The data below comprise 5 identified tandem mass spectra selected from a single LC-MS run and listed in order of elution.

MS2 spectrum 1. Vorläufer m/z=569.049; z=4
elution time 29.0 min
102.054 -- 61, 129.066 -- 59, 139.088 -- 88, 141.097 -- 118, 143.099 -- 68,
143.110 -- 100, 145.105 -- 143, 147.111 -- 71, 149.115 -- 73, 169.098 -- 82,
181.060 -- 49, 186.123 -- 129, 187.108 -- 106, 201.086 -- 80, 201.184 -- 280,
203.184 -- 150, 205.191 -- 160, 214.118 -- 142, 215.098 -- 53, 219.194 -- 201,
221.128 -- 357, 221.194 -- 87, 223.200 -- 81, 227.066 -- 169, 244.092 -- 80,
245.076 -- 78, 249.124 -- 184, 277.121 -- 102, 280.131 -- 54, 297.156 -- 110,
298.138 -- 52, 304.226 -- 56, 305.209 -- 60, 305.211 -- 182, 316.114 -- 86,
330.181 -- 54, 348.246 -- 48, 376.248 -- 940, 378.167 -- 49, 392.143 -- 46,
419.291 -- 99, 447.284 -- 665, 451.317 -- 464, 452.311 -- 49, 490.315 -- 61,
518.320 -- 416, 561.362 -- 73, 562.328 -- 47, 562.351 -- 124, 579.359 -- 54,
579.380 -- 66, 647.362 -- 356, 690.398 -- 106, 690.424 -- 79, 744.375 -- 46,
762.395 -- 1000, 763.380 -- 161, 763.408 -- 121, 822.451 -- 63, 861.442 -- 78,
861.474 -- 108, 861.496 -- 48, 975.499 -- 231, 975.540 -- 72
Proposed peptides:
* (itraq8)-AAAEDVNVTFEDQQK(itraq8) | 99%
Monoisotopic mass: 2272.1797 Da
Fragment ions:
102.054 -- 61 immonium E, 129.066 -- 59 ?, 139.088 -- 88 ?, 141.097 -- 118 ?, 143.099 -- 68 ?,
143.110 -- 100 ?, 145.105 -- 143 ?, 147.111 -- 71 ?, 149.115 -- 73 ?, 169.098 -- 82 ?,
181.060 -- 49 ?, 186.123 -- 129 int(VN-CO), 187.108 -- 106 ?, 201.086 -- 80 int(AE), 201.184 -- 280 ?,
203.184 -- 150 ?, 205.191 -- 160 ?, 214.118 -- 142 int(VN), 215.098 -- 53 ?, 219.194 -- 201 ?,
221.128 -- 357 int(TF-CO), 221.194 -- 87 ?, 223.200 -- 81 ?, 227.066 -- 169 int(ED-H2O), 244.092 -- 80 int(DQ),
245.076 -- 78 int(ED), 249.124 -- 184 int(TF), 277.121 -- 102 ?, 280.131 -- 54 ?, 297.156 -- 110 ?,
298.138 -- 52 ?, 304.226 -- 56 ?, 305.209 -- 60 ?, 305.211 -- 182 tag ion, 316.114 -- 86 int(AED),
330.181 -- 54 ?, 348.246 -- 48 ?, 376.248 -- 940 b1, 378.167 -- 49 ?, 392.143 -- 46 int(FED),
419.291 -- 99 a2, 447.284 -- 665 b2, 451.317 -- 464 y1, 452.311 -- 49 ?, 490.315 -- 61 ?,
518.320 -- 416 b3, 561.362 -- 73 y2-H2O, 562.328 -- 47 ?, 562.351 -- 124 y2-NH3, 579.359 -- 54 ?,
579.380 -- 66 y2, 647.362 -- 356 b4, 690.398 -- 106 y3-NH3, 690.424 -- 79 ?, 744.375 -- 46 b5-H2O,
762.395 -- 1000 b5, 763.380 -- 161 ?, 763.408 -- 121 ?, 822.451 -- 63 y4, 861.442 -- 78 ?,
861.474 -- 108 ?, 861.496 -- 48 ?, 975.499 -- 231 b7, 975.540 -- 72 ?

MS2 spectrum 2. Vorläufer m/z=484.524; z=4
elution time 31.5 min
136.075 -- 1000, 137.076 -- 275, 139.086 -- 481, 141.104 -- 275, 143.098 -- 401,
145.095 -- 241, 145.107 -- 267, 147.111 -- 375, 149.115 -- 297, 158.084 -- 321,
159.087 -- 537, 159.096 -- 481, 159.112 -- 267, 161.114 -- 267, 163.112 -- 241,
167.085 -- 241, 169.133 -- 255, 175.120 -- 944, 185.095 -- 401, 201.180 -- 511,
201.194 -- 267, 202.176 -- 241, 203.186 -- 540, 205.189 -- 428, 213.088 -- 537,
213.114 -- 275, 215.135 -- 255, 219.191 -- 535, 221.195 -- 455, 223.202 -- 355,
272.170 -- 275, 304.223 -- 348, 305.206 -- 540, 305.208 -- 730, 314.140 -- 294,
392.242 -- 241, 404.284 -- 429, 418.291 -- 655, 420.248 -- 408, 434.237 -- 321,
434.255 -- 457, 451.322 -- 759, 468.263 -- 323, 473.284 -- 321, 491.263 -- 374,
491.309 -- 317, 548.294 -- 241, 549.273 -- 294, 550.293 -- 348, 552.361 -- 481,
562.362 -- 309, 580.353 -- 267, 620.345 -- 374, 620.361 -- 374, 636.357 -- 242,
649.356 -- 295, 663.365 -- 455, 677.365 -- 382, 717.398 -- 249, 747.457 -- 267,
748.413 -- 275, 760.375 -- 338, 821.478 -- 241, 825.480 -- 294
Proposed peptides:
* (itraq8)-EDPNLVPSITNK(itraq8) | 90%
Monoisotopic mass: 1934.0934 Da
Fragment ions:
136.075 -- 1000 ?, 137.076 -- 275 ?, 139.086 -- 481 ?, 141.104 -- 275 ?, 143.098 -- 401 ?,
145.095 -- 241 ?, 145.107 -- 267 ?, 147.111 -- 375 ?, 149.115 -- 297 ?, 158.084 -- 321 ?,
159.087 -- 537 ?, 159.096 -- 481 ?, 159.112 -- 267 ?, 161.114 -- 267 ?, 163.112 -- 241 ?,
167.085 -- 241 ?, 169.133 -- 255 ?, 175.120 -- 944 ?, 185.095 -- 401 ?, 201.180 -- 511 ?,
201.194 -- 267 ?, 202.176 -- 241 ?, 203.186 -- 540 ?, 205.189 -- 428 ?, 213.088 -- 537 ?,
213.114 -- 275 ?, 215.135 -- 255 ?, 219.191 -- 535 ?, 221.195 -- 455 ?, 223.202 -- 355 ?,
272.170 -- 275 ?, 304.223 -- 348 ?, 305.206 -- 540 ?, 305.208 -- 730 ?, 314.140 -- 294 ?,
392.242 -- 241 ?, 404.284 -- 429 ?, 418.291 -- 655 ?, 420.248 -- 408 ?, 434.237 -- 321 ?,
434.255 -- 457 b1, 451.322 -- 759 y1, 468.263 -- 323 ?, 473.284 -- 321 y6-H2O^2+, 491.263 -- 374 ?,
491.309 -- 317 ?, 548.294 -- 241 ?, 549.273 -- 294 b2, 550.293 -- 348 ?, 552.361 -- 481 ?,
562.362 -- 309 ?, 580.353 -- 267 ?, 620.345 -- 374 ?, 620.361 -- 374 ?, 636.357 -- 242 ?,
649.356 -- 295 ?, 663.365 -- 455 ?, 677.365 -- 382 ?, 717.398 -- 249 ?, 747.457 -- 267 ?,
748.413 -- 275 ?, 760.375 -- 338 b4, 821.478 -- 241 ?, 825.480 -- 294 ?

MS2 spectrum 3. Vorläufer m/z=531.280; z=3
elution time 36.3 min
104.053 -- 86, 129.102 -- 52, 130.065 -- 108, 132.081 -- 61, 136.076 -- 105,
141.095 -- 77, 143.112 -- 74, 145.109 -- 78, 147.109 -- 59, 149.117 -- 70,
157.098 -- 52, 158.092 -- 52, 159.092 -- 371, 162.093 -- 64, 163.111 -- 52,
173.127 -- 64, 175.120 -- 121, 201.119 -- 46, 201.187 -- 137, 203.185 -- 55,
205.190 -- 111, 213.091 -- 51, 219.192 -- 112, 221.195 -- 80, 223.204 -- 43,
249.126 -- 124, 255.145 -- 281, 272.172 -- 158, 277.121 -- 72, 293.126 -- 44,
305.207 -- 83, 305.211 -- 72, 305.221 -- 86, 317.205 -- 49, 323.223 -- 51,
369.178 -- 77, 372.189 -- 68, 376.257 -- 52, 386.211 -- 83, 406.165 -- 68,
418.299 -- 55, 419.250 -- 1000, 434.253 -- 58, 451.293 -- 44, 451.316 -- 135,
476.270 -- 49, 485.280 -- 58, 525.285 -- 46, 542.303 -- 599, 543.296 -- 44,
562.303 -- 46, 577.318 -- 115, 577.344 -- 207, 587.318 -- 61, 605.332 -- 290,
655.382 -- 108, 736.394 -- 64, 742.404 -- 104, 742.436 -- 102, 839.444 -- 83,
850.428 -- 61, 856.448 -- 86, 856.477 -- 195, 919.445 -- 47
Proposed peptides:
* (itraq8)-NWMNSLGVNPR | 99%
Monoisotopic mass: 1590.8243 Da
Fragment ions:
104.053 -- 86 immonium M, 129.102 -- 52 int(GV-CO), 130.065 -- 108 ?, 132.081 -- 61 ?, 136.076 -- 105 ?,
141.095 -- 77 ?, 143.112 -- 74 ?, 145.109 -- 78 ?, 147.109 -- 59 ?, 149.117 -- 70 ?,
157.098 -- 52 int(GV), 158.092 -- 52 y1-NH3, 159.092 -- 371 immonium W, 162.093 -- 64 ?, 163.111 -- 52 ?,
173.127 -- 64 ?, 175.120 -- 121 y1, 201.119 -- 46 ?, 201.187 -- 137 ?, 203.185 -- 55 ?,
205.190 -- 111 ?, 213.091 -- 51 ?, 219.192 -- 112 ?, 221.195 -- 80 ?, 223.204 -- 43 ?,
249.126 -- 124 ?, 255.145 -- 281 y2-NH3, 272.172 -- 158 y2, 277.121 -- 72 ?, 293.126 -- 44 ?,
305.207 -- 83 ?, 305.211 -- 72 tag ion, 305.221 -- 86 ?, 317.205 -- 49 ?, 323.223 -- 51 ?,
369.178 -- 77 ?, 372.189 -- 68 int(NSLG), 376.257 -- 52 ?, 386.211 -- 83 y3, 406.165 -- 68 ?,
418.299 -- 55 ?, 419.250 -- 1000 b1, 434.253 -- 58 ?, 451.293 -- 44 ?, 451.316 -- 135 ?,
476.270 -- 49 ?, 485.280 -- 58 y4, 525.285 -- 46 p-H2O^3+, 542.303 -- 599 y5, 543.296 -- 44 ?,
562.303 -- 46 ?, 577.318 -- 115 ?, 577.344 -- 207 a2, 587.318 -- 61 b2-H2O, 605.332 -- 290 b2,
655.382 -- 108 y6, 736.394 -- 64 ?, 742.404 -- 104 ?, 742.436 -- 102 ?, 839.444 -- 83 y8-NH3,
850.428 -- 61 b4, 856.448 -- 86 ?, 856.477 -- 195 y8, 919.445 -- 47 b5-H2O

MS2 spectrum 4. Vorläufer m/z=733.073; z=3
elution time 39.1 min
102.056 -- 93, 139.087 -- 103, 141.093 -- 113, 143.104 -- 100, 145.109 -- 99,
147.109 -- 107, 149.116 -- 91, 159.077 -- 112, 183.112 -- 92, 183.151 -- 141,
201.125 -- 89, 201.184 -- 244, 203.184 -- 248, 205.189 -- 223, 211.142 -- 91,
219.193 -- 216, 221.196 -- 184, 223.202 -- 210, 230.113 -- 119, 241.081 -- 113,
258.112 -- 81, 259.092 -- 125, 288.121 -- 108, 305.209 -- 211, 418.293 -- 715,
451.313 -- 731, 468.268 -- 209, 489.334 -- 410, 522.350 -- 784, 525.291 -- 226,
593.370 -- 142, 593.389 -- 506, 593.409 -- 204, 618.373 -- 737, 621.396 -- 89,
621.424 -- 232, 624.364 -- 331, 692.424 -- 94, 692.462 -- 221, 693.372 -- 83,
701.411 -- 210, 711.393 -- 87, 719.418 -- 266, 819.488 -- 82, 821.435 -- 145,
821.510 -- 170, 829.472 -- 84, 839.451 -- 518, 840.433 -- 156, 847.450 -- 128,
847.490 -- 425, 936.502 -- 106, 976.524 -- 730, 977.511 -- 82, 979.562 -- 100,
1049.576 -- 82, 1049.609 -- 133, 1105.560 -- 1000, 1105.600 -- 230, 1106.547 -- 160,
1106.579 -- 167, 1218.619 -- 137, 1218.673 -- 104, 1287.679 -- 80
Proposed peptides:
* (itraq8)-LAETQEEISAEVAAK(itraq8) | 99%
Monoisotopic mass: 2196.2099 Da
Fragment ions:
102.056 -- 93 immonium E, 139.087 -- 103 ?, 141.093 -- 113 ?, 143.104 -- 100 ?, 145.109 -- 99 ?,
147.109 -- 107 ?, 149.116 -- 91 ?, 159.077 -- 112 int(SA), 183.112 -- 92 ?, 183.151 -- 141 ?,
201.125 -- 89 ?, 201.184 -- 244 ?, 203.184 -- 248 ?, 205.189 -- 223 ?, 211.142 -- 91 ?,
219.193 -- 216 ?, 221.196 -- 184 ?, 223.202 -- 210 ?, 230.113 -- 119 int(TQ), 241.081 -- 113 int(EE-H2O),
258.112 -- 81 ?, 259.092 -- 125 int(EE), 288.121 -- 108 ?, 305.209 -- 211 tag ion, 418.293 -- 715 b1,
451.313 -- 731 y1, 468.268 -- 209 ?, 489.334 -- 410 b2, 522.350 -- 784 y2, 525.291 -- 226 ?,
593.370 -- 142 ?, 593.389 -- 506 y3, 593.409 -- 204 ?, 618.373 -- 737 b3, 621.396 -- 89 ?,
621.424 -- 232 ?, 624.364 -- 331 ?, 692.424 -- 94 ?, 692.462 -- 221 y4, 693.372 -- 83 ?,
701.411 -- 210 b4-H2O, 711.393 -- 87 ?, 719.418 -- 266 b4, 819.488 -- 82 a5, 821.435 -- 145 ?,
821.510 -- 170 y5, 829.472 -- 84 b5-H2O, 839.451 -- 518 ?, 840.433 -- 156 ?, 847.450 -- 128 ?,
847.490 -- 425 b5, 936.502 -- 106 ?, 976.524 -- 730 b6, 977.511 -- 82 ?, 979.562 -- 100 y7,
1049.576 -- 82 ?, 1049.609 -- 133 ?, 1105.560 -- 1000 b7, 1105.600 -- 230 ?, 1106.547 -- 160 ?,
1106.579 -- 167 ?, 1218.619 -- 137 ?, 1218.673 -- 104 b8, 1287.679 -- 80 b9-H2O

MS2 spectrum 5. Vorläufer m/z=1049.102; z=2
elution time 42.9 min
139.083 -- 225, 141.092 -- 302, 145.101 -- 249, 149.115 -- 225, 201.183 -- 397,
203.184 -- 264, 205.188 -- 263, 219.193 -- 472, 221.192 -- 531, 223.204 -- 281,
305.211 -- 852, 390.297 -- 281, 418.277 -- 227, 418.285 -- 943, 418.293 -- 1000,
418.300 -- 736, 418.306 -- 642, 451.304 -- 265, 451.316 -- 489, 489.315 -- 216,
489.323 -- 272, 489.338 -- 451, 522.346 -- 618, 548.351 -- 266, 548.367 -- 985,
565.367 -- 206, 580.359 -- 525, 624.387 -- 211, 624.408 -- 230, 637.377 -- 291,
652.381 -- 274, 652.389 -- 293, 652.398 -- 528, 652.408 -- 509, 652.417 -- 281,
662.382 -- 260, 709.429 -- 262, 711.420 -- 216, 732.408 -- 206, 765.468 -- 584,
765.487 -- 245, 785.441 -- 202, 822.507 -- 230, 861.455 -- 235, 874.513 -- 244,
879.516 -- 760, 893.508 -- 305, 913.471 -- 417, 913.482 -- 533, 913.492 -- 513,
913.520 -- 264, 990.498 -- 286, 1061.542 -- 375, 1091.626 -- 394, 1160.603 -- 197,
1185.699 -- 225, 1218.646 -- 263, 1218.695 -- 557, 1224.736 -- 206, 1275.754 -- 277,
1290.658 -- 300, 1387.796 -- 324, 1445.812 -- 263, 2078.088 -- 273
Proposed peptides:
* (itraq8)-LAYINPDLALEEK(itraq8) | 99%
Monoisotopic mass: 2096.1979 Da
Fragment ions:
139.083 -- 225 ?, 141.092 -- 302 ?, 145.101 -- 249 ?, 149.115 -- 225 ?, 201.183 -- 397 ?,
203.184 -- 264 ?, 205.188 -- 263 ?, 219.193 -- 472 ?, 221.192 -- 531 ?, 223.204 -- 281 ?,
305.211 -- 852 tag ion, 390.297 -- 281 a1, 418.277 -- 227 ?, 418.285 -- 943 ?, 418.293 -- 1000 ?,
418.300 -- 736 b1, 418.306 -- 642 ?, 451.304 -- 265 ?, 451.316 -- 489 y1, 489.315 -- 216 ?,
489.323 -- 272 ?, 489.338 -- 451 b2, 522.346 -- 618 ?, 548.351 -- 266 ?, 548.367 -- 985 ?,
565.367 -- 206 ?, 580.359 -- 525 y2, 624.387 -- 211 ?, 624.408 -- 230 a3, 637.377 -- 291 ?,
652.381 -- 274 ?, 652.389 -- 293 ?, 652.398 -- 528 b3, 652.408 -- 509 ?, 652.417 -- 281 ?,
662.382 -- 260 ?, 709.429 -- 262 ?, 711.420 -- 216 ?, 732.408 -- 206 ?, 765.468 -- 584 ?,
765.487 -- 245 b4, 785.441 -- 202 ?, 822.507 -- 230 ?, 861.455 -- 235 ?, 874.513 -- 244 ?,
879.516 -- 760 b5, 893.508 -- 305 y5, 913.471 -- 417 ?, 913.482 -- 533 ?, 913.492 -- 513 ?,
913.520 -- 264 ?, 990.498 -- 286 ?, 1061.542 -- 375 ?, 1091.626 -- 394 ?, 1160.603 -- 197 ?,
1185.699 -- 225 ?, 1218.646 -- 263 ?, 1218.695 -- 557 y8, 1224.736 -- 206 ?, 1275.754 -- 277 ?,
1290.658 -- 300 ?, 1387.796 -- 324 ?, 1445.812 -- 263 y10, 2078.088 -- 273 ?

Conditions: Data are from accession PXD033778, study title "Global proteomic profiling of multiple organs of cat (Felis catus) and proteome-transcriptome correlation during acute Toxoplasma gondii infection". Sample: Felis catus. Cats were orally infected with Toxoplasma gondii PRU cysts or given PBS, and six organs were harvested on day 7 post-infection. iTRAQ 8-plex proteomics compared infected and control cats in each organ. Sample conditions: time: 7 days post-infection. Digestion: trypsin. Acquisition instrument: TripleTOF 5600.